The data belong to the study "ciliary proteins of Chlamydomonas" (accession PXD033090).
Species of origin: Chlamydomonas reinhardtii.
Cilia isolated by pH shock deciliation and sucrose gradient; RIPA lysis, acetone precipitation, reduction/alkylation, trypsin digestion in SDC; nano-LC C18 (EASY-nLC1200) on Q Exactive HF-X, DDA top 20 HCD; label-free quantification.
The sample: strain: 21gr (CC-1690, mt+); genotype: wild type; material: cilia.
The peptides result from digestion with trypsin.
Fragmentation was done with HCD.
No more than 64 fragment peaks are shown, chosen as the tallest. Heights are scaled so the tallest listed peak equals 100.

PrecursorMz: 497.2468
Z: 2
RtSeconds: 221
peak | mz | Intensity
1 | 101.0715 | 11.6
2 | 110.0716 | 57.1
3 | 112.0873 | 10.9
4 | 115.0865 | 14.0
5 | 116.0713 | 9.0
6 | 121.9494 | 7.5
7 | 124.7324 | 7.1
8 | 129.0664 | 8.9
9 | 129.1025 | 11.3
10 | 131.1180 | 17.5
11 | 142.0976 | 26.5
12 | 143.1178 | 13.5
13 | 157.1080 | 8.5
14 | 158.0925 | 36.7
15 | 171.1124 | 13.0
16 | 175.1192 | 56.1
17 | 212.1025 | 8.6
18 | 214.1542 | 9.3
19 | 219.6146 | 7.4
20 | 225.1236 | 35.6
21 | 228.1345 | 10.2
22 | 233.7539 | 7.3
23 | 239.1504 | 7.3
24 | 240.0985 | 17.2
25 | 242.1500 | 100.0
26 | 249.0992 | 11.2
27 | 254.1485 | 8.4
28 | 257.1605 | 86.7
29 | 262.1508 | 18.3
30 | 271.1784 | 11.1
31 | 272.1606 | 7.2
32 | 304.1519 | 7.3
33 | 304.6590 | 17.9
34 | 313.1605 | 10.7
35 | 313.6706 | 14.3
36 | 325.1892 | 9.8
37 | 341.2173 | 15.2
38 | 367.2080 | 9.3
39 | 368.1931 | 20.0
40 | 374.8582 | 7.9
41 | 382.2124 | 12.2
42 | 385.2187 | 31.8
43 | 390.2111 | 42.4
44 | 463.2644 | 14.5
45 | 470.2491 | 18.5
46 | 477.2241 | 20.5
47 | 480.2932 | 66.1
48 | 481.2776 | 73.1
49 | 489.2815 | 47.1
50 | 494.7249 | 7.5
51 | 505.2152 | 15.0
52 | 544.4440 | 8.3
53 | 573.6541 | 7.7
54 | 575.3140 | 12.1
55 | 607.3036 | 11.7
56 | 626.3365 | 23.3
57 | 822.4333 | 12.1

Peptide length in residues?
Peptide length = 8 residues.

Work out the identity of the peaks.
[(101.0715, "imm Q"), (110.0716, "imm H"), (112.0873, "imm R-NH3"), (157.1080, "y1-H2O"), (158.0925, "y1-NH3"), (175.1192, "y1"), (212.1025, "a2"), (240.0985, "b2"), (262.1508, "y2"), (313.6706, "y5(2+)"), (390.2111, "y3"), (477.2241, "a4"), (489.2815, "y4"), (505.2152, "b4"), (626.3365, "y5")]

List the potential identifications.
[Gln->pyro-Glu]-QQQHVQSR
Conf.: confident, 99%
Lower-ranked matches: none in contention

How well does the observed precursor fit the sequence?
Calculated m/z 497.2467 implies an error of +0.3 ppm.

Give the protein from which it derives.
Uncharacterized protein (CHLRE_03g185150v5, A8IRJ4), residues 281 to 288.

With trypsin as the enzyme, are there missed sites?
There are none.

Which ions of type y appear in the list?
y1, y2, y3, y4 and y5.